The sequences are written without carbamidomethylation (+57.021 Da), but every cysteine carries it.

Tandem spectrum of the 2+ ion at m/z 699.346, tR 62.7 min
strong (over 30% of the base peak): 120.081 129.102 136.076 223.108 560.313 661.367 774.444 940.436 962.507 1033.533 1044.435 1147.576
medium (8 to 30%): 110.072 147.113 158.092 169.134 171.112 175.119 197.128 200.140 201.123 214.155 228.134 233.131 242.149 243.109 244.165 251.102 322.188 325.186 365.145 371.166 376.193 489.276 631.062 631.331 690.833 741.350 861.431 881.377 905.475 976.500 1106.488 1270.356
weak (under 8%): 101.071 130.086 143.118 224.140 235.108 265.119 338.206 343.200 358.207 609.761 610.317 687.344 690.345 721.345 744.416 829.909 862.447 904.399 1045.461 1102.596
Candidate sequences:
1) SYNAGMLTALSNR	very strong
Modified residues: none; Explained intensity: 51%; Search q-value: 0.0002; Residues whose order the peaks leave open: S1-Y2, G5-M6, S11-N12
Assigned peaks: y1 at 175.119 | y3 at 376.193 | y4 at 489.276 | y5 at 560.313 | y6 at 661.367 | y7 at 774.444 | y9 at 962.507 | y10 at 1033.533 | y11 at 1147.576 | b2 at 251.102 | b3 at 365.145 | y1-17 at 158.092 | a2 at 223.108 | prec-18(2+) at 690.345 | prec-17(2+) at 690.833 | internal LS at 201.123 | internal NAG at 243.109 | Imm-Y at 136.076
Probably mixed in: QLIYCDFTNPK [z=2] - y1 at 147.113 | b2 at 242.149 | y2 at 244.165 | y3 at 358.207 | y6 at 721.345 | y7 at 881.377 | y8 at 1044.435

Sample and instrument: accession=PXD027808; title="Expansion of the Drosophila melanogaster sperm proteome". Taxon: Drosophila melanogaster. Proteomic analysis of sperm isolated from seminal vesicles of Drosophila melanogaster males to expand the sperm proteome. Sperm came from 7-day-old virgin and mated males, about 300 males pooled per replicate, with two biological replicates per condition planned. Sperm in LDS buffer with reducing agent, 1D SDS-PAGE, in-gel trypsin digestion; nano C18 EASY-spray column, 120 min acetonitrile gradient; Q Exactive, data-dependent Top 20 MS/MS. Digestion protease: trypsin. The measurements were made on Q Exactive.